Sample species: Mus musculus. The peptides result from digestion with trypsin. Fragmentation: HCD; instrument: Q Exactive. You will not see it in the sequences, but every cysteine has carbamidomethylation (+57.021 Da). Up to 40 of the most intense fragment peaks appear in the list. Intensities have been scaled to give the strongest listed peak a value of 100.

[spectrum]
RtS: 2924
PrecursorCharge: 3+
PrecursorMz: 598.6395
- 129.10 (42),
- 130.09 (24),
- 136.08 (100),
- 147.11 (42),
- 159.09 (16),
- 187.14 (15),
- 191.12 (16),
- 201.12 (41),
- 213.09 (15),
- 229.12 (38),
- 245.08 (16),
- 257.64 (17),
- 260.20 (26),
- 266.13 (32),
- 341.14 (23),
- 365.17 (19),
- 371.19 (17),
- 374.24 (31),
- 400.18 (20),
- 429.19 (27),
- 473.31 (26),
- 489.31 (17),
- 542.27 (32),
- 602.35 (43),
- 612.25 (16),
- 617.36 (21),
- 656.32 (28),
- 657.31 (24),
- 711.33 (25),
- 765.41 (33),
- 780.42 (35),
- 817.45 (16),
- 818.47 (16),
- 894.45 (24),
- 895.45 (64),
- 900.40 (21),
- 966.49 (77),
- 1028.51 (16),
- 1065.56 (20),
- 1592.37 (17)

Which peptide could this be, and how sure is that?
VEAAQETVADYQQTIK (99%)

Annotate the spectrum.
* 129.10 = y1-18
* 130.09 = y1-17
* 136.08 = Y immonium
* 147.11 = y1
* 201.12 = a2
* 229.12 = b2
* 260.20 = y2
* 371.19 = b4
* 400.18 = int(EAAQ)
* 489.31 = y4
* 617.36 = y5
* 711.33 = b7-18
* 780.42 = y6
* 895.45 = y7
* 966.49 = y8
* 1065.56 = y9